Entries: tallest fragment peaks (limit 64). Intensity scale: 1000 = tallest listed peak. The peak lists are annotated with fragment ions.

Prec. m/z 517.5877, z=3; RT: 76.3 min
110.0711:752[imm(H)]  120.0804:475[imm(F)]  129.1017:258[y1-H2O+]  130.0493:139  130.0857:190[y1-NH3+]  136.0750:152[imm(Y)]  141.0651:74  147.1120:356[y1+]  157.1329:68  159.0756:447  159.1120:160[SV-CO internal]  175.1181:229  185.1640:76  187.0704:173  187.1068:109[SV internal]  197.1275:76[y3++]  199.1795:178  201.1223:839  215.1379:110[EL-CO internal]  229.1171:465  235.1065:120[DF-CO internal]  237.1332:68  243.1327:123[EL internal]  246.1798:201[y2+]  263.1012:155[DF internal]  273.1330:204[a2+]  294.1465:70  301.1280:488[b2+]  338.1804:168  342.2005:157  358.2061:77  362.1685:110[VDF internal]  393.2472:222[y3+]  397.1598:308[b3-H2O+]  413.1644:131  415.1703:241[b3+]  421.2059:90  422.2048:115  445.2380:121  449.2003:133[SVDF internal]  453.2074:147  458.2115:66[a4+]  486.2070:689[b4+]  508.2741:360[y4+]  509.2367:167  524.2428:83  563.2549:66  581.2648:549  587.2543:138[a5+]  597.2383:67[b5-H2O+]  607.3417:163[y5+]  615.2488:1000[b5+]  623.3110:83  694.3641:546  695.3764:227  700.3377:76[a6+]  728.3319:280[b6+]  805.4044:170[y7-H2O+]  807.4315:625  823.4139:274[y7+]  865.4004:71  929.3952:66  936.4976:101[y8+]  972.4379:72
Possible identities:
1. HYNAELESVDFVK (confidence 0.99)
Chemical formula: C70H103N17O23 | Calculated mass: 1549.7413 Da | Mass error: -0.0 ppm | Matched intensity: 57% | Bonds covered: 10 of 12 | Species: Sparus aurata | Order not fixed by the main ion series: H1-Y2, E7-S8

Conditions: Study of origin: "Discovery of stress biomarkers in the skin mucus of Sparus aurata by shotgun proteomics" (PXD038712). The biological source of the sample is Sparus aurata. Conditions of this sample: material: skin mucus; treatment: hypoxia. The peptides come from proteins digested with trypsin. For these measurements the instrument was Q Exactive.